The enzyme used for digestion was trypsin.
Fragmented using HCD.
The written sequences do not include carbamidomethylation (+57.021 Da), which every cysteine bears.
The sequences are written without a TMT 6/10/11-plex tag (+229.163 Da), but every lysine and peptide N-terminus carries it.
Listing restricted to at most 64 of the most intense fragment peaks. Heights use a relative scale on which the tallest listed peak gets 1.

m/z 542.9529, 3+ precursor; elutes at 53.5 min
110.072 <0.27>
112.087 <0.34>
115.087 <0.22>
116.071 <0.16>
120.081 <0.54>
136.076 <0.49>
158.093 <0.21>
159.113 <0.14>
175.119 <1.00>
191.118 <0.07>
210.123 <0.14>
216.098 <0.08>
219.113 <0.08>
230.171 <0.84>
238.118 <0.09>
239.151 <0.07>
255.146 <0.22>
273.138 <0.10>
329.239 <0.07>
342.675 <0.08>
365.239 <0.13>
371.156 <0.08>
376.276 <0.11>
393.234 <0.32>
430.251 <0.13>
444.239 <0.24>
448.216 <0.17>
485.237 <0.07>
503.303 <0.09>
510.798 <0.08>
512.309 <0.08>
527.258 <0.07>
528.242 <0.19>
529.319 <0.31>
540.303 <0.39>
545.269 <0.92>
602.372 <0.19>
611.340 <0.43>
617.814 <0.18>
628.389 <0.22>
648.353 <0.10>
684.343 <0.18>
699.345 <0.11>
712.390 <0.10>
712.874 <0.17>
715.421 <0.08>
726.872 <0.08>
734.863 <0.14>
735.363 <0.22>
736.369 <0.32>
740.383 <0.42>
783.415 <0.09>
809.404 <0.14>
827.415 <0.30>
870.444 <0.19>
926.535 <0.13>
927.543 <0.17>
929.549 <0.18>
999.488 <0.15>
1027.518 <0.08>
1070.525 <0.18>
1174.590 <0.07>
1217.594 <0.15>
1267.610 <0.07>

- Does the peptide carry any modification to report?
  Negative.

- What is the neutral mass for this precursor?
  1625.837 Da, found by subtracting 1.00728 from the m/z and multiplying the difference by 3.

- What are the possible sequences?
  YFAESVRPGSER 99%

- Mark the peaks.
  immonium R-NH3 at 112.087; immonium F at 120.081; immonium Y at 136.076; y1-NH3 at 158.093; y1 at 175.119; FA-CO internal at 191.118; y4-NH3++ at 216.098; FA internal at 219.113; tag ion at 230.171; y5++ at 273.138; y6-NH3++ at 342.675; a1 at 365.239; PGSE internal at 371.156; b1 at 393.234; y8++ at 444.239; y4 at 448.216; a2 at 512.309; y5-H2O at 527.258; y5-NH3 at 528.242; b2 at 540.303; y5 at 545.269; b3 at 611.340; y11++ at 617.814; y6-NH3 at 684.343; a4 at 712.390; b11++ at 726.872; b4 at 740.383; y7-NH3 at 783.415; b5-H2O at 809.404; b5 at 827.415; y8-NH3 at 870.444; y9-NH3 at 999.488; y10-NH3 at 1070.525; y11-NH3 at 1217.594

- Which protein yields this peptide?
  Vitellogenin-3 (Yp3, P06607), residues 342 to 353 (shared; other genes: 1).